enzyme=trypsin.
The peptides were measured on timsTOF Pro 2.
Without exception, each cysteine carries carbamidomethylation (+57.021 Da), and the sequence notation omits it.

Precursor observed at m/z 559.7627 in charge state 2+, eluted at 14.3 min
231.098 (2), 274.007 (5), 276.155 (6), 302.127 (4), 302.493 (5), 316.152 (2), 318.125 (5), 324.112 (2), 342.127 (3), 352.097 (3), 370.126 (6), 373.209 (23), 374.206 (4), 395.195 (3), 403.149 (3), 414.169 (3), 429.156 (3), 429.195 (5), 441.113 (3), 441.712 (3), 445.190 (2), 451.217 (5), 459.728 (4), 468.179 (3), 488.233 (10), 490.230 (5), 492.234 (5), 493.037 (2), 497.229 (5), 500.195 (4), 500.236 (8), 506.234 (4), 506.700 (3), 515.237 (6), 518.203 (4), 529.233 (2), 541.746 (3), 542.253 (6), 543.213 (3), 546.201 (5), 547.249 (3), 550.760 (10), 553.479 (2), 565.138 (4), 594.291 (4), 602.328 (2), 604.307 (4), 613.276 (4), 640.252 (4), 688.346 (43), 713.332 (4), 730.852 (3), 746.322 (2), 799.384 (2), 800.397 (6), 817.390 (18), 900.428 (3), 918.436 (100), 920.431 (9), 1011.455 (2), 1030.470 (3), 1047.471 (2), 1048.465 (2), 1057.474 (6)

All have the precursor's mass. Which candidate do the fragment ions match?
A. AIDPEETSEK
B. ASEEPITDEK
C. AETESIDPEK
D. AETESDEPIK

C fits best.

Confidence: 99%
Fragment annotation: [(276.155, "y2"), (373.209, "y3"), (488.233, "y4"), (688.346, "y6"), (817.390, "y7"), (918.436, "y8"), (459.728, "y8(2+)"), (1047.471, "y9"), (518.203, "b5"), (746.322, "b7"), (799.384, "y7-H2O"), (900.428, "y8-H2O"), (451.217, "y8-NH3(2+)"), (1030.470, "y9-NH3"), (515.237, "y9-H2O(2+)"), (500.195, "b5-H2O"), (613.276, "b6-H2O"), (550.760, "p-H2O(2+)"), (231.098, "internal ET"), (318.125, "internal TES"), (342.127, "internal DPE"), (445.190, "internal ESID"), (1048.465, "y9+i")]